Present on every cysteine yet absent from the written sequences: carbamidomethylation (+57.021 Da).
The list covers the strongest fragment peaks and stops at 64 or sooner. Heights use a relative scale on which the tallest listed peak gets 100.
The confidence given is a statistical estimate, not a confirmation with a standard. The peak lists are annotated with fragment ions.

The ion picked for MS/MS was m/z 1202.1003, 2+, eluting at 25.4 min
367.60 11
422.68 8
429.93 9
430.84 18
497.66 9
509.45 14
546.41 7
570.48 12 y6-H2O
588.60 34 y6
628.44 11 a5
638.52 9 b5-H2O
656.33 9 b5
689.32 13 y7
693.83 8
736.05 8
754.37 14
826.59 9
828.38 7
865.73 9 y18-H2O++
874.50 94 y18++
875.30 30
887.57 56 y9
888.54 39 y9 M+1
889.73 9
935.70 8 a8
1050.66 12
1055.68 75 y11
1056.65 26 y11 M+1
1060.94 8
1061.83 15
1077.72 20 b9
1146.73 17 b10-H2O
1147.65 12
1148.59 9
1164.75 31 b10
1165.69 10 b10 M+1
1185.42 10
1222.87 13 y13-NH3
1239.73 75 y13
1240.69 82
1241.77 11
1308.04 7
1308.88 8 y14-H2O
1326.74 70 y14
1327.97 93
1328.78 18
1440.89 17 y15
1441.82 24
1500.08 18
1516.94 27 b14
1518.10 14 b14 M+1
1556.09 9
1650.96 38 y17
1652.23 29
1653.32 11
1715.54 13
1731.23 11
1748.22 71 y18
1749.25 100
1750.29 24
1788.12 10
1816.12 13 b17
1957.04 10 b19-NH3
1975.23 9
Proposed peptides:
1) YYTDLPPLNSPSPAPTTGTPASR, 90%
Mods: none
Theoretical neutral mass: 2402.1754 Da
Bond coverage: 9 of 22
Organism: Streptomyces lividans
Neutral mass: 2402.186 Da
Order taken from the database: Y1-L5, P7-L8, P11-S12, P13-A14, P15-T16, G18-R23

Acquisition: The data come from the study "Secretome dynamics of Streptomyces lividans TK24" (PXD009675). The origin of the sample is Streptomyces lividans TK24. Experimental condition: strain: TK24; material: culture supernatant (secretome); medium: minimal medium; time: late-log exponential phase; method: in-solution digestion. The proteins had been digested by trypsin. Peptides were fragmented with CID. Fragment m/z values are accurate only to about 0.5.